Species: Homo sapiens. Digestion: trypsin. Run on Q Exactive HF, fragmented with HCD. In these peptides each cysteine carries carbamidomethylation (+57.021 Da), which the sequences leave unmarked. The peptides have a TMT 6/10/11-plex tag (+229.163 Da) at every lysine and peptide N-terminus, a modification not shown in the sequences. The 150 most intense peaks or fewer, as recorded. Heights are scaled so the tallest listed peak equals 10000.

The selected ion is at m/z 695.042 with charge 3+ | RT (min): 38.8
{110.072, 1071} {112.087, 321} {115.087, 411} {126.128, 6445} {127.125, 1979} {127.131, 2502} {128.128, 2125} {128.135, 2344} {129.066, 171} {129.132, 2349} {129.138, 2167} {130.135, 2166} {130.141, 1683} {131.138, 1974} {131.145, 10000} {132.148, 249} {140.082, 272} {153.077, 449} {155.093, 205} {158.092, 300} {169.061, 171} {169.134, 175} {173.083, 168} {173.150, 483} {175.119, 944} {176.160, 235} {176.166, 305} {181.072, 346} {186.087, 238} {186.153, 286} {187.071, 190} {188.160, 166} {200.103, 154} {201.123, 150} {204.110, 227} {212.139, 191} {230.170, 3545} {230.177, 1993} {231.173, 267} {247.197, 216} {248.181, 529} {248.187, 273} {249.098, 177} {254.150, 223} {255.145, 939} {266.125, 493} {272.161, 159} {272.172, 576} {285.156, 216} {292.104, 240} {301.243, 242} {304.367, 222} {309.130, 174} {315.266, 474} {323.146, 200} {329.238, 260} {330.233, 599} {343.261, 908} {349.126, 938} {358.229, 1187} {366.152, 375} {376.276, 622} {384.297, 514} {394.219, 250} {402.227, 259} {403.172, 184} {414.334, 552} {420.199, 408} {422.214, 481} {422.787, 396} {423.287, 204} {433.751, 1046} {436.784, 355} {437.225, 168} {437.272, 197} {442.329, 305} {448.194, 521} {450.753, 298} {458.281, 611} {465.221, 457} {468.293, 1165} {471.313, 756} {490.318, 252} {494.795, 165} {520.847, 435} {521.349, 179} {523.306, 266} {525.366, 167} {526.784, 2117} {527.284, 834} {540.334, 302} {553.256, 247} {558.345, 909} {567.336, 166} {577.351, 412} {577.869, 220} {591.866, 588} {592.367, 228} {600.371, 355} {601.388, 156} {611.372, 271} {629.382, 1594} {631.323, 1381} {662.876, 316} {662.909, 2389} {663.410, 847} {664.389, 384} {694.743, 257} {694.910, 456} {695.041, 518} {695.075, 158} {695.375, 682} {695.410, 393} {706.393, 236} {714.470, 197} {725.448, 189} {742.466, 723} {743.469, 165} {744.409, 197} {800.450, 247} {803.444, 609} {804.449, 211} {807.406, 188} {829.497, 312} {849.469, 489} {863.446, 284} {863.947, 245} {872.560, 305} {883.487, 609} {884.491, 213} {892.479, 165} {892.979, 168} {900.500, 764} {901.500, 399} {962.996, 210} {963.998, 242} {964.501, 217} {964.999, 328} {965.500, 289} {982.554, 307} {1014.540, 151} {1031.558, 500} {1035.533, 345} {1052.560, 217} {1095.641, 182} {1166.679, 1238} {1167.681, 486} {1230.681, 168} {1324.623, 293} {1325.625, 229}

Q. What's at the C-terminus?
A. R, arginine.

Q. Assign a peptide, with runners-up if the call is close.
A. QLSALSSDGEGQGRPVPR (very strong, 99%)

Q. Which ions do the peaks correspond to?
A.
112.087  imm R-NH3
126.128  tag reporter
127.125  tag reporter
127.131  tag reporter
128.128  tag reporter
128.135  tag reporter
129.132  tag reporter
129.138  tag reporter
130.135  tag reporter
130.141  tag reporter
131.138  tag reporter
131.145  tag reporter
132.148  tag reporter isotope
158.092  y1-NH3
175.119  y1
230.170  cleaved tag
231.173  cleaved tag isotope
254.150  LSA-H2O internal
255.145  y2-NH3
272.161  LSA internal
272.172  y2
330.233  a1
358.229  b1
433.751  y8^2+
468.293  y4
471.313  b2
526.784  y10^2+
527.284  y10^2+ isotope
540.334  b3-H2O
558.345  b3
601.388  a4
611.372  b4-H2O
629.382  b4
664.389  y6-NH3
695.041  parent^3+
695.375  parent^3+ isotope
714.470  a5
742.466  b5
743.469  b5 isotope
829.497  b6
849.469  y8-NH3
863.446  y17^2+
863.947  y17^2+ isotope
1031.558  b8
1035.533  y10-NH3
1052.560  y10
1324.623  y13-NH3
1325.625  y13-NH3 isotope

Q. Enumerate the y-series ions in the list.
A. y1, y2, y4, y8, y10 and y17.

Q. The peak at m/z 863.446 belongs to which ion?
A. m/z 863.446: y17^2+, the last 17 residues (LSALSSDGEGQGRPVPR), charge 2+.